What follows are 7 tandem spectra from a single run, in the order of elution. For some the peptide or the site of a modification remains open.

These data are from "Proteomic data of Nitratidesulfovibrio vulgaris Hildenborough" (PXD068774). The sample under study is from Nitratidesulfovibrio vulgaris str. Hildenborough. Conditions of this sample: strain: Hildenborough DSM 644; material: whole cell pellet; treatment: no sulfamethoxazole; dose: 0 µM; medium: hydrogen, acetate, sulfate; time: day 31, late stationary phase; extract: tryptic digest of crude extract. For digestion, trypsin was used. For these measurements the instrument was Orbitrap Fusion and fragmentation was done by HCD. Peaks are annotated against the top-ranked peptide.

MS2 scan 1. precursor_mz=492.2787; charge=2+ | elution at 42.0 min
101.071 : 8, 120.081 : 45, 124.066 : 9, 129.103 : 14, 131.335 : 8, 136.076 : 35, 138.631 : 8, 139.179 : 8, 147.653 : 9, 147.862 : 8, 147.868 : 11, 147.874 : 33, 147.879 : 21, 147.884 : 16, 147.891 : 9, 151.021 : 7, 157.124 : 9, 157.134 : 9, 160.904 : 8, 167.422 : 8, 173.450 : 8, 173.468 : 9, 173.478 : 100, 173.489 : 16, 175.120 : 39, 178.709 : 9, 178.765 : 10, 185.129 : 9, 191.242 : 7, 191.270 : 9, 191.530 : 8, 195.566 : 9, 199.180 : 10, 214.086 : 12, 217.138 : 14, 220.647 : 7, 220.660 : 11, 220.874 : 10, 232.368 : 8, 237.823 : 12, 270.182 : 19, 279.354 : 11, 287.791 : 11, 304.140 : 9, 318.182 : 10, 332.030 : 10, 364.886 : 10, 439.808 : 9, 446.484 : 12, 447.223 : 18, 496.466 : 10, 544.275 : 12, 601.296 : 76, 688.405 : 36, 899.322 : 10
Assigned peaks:
a2 129.103
b3 270.182
y5 447.223
y6 544.275
y7 601.296
Interpretation: VGLIGPN[Deamidated]GAGK (prob. 30%); alternatively VGLLGPN[Deamidated]GAGK (prob. 30%); alternatively something unlisted (prob. 40%)

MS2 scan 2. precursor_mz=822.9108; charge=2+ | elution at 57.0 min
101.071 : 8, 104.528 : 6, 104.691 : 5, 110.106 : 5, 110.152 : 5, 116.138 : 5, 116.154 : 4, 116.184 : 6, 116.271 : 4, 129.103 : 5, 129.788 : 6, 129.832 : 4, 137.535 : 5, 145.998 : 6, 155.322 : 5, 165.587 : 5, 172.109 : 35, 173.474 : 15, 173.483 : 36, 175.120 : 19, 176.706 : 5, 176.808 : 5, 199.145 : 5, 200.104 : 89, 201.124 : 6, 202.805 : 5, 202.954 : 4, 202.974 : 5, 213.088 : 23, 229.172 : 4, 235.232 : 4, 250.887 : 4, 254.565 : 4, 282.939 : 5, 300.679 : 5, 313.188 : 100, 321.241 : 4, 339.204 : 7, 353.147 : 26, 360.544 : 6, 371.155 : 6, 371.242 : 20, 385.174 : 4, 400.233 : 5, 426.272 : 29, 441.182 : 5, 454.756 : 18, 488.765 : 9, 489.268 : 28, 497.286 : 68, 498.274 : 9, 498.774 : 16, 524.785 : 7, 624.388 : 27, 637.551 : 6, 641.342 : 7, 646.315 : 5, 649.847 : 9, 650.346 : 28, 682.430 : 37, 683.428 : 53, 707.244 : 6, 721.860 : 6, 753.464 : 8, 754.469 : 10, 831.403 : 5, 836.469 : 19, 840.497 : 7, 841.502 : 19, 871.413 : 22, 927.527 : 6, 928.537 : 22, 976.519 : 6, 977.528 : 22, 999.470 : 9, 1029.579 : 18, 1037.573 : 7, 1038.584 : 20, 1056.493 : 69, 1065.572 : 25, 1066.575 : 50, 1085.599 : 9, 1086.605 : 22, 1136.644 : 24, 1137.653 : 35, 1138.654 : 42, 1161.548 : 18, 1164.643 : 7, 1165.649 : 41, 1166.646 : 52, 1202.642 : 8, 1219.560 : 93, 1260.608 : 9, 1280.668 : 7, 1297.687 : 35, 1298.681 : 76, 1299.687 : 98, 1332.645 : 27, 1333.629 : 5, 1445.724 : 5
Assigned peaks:
a1 101.071
a2 172.109
y1 175.120
b2 200.104
b3 313.188
y4 400.233
b4 426.272
y5 497.286
y8 871.413
y9 999.470
y10 1056.493
y11 1219.560
y12 1332.645
y13 1445.724
Interpretation: [Carbamidomethyl]-AALIYGQMNEPPGAR (prob. 70%); alternatively something unlisted (prob. 30%)

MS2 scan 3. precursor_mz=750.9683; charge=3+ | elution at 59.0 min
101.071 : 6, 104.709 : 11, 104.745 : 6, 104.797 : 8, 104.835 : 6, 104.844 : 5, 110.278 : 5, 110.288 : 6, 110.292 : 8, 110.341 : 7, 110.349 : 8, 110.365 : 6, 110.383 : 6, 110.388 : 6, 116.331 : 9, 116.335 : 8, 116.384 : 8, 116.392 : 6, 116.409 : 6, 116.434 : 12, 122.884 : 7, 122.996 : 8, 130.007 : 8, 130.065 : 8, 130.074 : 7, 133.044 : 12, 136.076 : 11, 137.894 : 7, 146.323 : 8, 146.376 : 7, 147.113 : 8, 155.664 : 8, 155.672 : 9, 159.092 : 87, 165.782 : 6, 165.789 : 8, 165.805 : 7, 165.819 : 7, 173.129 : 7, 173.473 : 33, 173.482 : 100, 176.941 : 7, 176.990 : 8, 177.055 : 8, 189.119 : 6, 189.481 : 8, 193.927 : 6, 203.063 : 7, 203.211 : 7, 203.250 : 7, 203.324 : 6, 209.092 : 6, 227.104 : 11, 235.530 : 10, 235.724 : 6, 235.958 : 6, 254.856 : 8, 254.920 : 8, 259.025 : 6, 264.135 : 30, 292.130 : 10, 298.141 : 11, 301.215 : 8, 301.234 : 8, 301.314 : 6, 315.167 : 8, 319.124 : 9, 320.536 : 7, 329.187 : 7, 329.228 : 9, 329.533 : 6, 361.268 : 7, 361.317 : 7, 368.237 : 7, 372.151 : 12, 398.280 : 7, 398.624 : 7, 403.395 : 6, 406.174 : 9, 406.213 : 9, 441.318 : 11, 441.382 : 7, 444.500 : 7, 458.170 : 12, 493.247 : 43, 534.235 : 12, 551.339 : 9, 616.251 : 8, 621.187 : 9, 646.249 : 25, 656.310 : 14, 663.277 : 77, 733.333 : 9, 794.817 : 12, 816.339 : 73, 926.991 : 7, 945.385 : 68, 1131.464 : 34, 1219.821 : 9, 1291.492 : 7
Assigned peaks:
a1 101.071
imm. C(cam) 133.044
imm. Y 136.076
y1 147.113
imm. W 159.092
internal-EP-18 209.092
internal-EP 227.104
a2 264.135
b2 292.130
internal-PEA 298.141
internal-NQE 372.151
b3 406.174
y3 406.213
internal-PEAC[Carbamidomethyl] 458.170
y4 493.247
b4 534.235
y9(2+) 646.249
y5 656.310
b5 663.277
y12(2+) 794.817
y6 816.339
y7 945.385
y8 1131.464
y9 1291.492
Interpretation: [Carbamidomethyl]-AYNQEPEAC[Carbamidomethyl]WEC[Carbamidomethyl]YSC[Carbamidomethyl]VK (prob. 70%); alternatively something unlisted (prob. 30%)

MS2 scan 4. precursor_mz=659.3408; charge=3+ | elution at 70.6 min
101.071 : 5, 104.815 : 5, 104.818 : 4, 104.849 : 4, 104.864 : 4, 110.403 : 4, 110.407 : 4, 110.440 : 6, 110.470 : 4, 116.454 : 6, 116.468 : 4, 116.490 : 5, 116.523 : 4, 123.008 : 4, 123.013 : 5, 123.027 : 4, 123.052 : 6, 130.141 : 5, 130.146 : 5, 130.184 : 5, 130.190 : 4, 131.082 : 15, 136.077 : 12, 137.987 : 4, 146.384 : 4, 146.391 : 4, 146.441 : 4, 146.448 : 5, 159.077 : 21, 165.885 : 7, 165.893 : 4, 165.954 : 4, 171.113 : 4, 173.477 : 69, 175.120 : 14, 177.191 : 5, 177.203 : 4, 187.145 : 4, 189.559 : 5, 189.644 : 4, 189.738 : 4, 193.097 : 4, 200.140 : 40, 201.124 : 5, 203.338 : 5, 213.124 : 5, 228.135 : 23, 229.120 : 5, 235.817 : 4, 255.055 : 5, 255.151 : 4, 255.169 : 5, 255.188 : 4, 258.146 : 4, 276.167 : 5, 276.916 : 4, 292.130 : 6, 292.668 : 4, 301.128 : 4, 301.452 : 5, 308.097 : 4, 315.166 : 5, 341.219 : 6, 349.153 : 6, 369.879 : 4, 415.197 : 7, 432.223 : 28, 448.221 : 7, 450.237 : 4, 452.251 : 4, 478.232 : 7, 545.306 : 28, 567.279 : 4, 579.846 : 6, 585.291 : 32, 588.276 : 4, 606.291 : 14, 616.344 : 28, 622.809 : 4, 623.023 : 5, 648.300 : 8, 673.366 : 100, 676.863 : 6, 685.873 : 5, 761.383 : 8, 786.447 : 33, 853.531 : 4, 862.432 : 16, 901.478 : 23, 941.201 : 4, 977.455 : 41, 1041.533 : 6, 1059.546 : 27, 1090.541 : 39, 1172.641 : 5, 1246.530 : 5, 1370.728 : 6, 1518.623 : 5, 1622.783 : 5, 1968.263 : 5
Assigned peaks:
imm. Q 101.071
a2 131.082
imm. Y 136.077
b2 159.077
internal-AV 171.113
y1 175.120
internal-DL-28 201.124
internal-AVG 228.135
internal-DL 229.120
b3 258.146
internal-YQ 292.130
b4 315.166
internal-GYQ 349.153
y3-17 415.197
y3 432.223
internal-VGYQ 448.221
a5 450.237
b5 478.232
y4 545.306
internal-PTLGTD 585.291
b6-18 588.276
b6 606.291
y5 616.344
y6 673.366
y13-18(2+) 676.863
y13(2+) 685.873
y7 786.447
y8 901.478
y10-18 1041.533
y10 1059.546
y11 1172.641
y13 1370.728
Interpretation: SAVGYQPTLGTDLGALQER (prob. 99%)

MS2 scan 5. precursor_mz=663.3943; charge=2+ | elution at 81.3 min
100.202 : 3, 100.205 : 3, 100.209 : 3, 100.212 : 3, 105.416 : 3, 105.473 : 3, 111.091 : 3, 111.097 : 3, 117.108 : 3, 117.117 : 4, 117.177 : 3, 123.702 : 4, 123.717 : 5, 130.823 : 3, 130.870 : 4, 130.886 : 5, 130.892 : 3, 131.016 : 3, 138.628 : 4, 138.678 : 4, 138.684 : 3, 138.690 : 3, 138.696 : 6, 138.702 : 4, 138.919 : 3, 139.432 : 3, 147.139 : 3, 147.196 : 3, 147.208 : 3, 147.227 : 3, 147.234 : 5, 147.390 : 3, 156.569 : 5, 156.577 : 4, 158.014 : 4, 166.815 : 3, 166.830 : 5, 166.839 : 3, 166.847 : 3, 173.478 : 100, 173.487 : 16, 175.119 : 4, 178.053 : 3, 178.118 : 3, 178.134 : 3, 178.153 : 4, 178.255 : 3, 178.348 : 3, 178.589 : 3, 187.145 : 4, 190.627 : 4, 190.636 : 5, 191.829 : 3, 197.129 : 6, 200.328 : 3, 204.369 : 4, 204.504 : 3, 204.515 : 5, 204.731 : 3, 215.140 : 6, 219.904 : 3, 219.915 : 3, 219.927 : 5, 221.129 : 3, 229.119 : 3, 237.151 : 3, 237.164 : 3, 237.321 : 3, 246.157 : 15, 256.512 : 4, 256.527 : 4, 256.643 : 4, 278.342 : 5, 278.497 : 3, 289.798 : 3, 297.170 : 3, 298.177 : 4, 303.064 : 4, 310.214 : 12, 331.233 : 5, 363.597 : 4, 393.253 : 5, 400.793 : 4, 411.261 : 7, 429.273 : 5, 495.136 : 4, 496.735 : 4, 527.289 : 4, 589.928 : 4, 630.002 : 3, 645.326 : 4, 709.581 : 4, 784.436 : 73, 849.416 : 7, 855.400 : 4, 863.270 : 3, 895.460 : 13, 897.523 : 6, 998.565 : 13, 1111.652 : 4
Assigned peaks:
y1 175.119
a2 187.145
b2-18 197.129
b2 215.140
y2 246.157
b3-18 310.214
b4-18 411.261
b4 429.273
y7 784.436
y8 897.523
y9 998.565
y10 1111.652
Interpretation: LTLTLPVLNN[Deamidated]AR (prob. 85%); alternatively LTLTLPVLN[Deamidated]NAR (prob. 10%)

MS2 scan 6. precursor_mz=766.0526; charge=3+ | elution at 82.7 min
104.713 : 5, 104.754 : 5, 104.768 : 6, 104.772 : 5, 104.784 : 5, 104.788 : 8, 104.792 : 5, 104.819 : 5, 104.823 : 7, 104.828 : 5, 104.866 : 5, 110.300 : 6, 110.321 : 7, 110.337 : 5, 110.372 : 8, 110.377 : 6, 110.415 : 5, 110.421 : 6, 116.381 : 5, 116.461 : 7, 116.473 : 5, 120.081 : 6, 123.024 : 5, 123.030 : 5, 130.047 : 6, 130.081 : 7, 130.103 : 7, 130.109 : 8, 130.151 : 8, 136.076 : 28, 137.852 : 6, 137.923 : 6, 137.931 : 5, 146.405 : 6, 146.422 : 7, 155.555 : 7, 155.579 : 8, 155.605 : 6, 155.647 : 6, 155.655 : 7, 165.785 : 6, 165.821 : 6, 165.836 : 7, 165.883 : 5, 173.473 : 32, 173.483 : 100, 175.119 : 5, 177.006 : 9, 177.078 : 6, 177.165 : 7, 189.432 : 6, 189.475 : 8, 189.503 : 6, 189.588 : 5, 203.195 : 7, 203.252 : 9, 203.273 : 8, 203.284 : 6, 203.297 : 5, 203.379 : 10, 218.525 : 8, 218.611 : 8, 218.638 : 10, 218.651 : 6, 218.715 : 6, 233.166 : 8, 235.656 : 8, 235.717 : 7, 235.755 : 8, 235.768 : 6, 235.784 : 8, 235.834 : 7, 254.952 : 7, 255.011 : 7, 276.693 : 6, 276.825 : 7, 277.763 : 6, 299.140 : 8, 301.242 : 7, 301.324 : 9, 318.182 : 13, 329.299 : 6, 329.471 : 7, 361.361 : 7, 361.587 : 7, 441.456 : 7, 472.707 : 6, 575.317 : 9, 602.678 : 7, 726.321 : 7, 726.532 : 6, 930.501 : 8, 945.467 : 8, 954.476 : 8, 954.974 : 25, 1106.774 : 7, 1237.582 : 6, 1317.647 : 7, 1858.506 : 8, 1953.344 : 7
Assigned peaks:
imm. F 120.081
imm. Y 136.076
y1 175.119
a2 233.166
b3 318.182
y5 575.317
y9 930.501
y18-17(2+) 945.467
b12 1237.582
Interpretation: FIGAPPGYVGYDQGGQLTEAVR isolated at M+1 (prob. 60%); alternatively something unlisted (prob. 40%)

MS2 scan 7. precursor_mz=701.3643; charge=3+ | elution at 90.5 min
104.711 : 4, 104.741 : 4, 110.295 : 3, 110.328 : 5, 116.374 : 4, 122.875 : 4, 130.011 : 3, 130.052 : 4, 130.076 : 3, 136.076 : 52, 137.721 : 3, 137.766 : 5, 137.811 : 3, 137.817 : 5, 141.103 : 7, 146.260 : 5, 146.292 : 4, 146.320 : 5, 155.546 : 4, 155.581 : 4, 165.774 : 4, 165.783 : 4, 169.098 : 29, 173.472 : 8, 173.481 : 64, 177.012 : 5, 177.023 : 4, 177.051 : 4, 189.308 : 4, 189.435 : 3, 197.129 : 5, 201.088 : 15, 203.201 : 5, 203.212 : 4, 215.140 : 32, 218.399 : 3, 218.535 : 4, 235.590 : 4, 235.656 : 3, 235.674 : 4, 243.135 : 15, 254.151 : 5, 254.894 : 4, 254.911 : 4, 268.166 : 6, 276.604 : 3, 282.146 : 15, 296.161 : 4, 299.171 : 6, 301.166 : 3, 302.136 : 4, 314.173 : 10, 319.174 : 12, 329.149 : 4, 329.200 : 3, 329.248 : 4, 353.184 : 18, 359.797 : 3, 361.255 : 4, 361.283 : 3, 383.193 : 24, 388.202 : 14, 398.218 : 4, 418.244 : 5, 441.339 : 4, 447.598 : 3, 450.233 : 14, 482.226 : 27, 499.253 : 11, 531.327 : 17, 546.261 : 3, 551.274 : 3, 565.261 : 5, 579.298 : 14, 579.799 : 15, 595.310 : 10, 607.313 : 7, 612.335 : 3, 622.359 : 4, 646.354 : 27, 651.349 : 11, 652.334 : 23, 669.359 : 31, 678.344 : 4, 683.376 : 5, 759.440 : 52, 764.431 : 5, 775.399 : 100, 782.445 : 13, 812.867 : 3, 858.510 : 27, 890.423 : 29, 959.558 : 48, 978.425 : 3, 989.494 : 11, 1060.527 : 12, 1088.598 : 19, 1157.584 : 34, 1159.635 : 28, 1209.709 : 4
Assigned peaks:
imm. Y 136.076
internal-PA-28 141.103
internal-PA 169.098
internal-AE 201.088
internal-EL-28 215.140
internal-EL 243.135
internal-PAV 268.166
b2-17 282.146
internal-IAE-18 296.161
b2 299.171
internal-IAE 314.173
b3-17 353.184
internal-PAVD 383.193
y7(2+) 388.202
y4 450.233
b4-17 482.226
b4 499.253
y5 565.261
y11(2+) 579.298
y11(2+) M+1 579.799
b5-17 595.310
b5 612.335
b6-18 651.349
b6-17 652.334
b6 669.359
y6 678.344
b7-18 764.431
y7 775.399
b7 782.445
y8 890.423
y9 989.494
y10 1060.527
y11 1157.584
Interpretation: [Carbamidomethyl]-QIAELGIYPAVDPLDSTSR (prob. 55%); alternatively something unlisted (prob. 45%)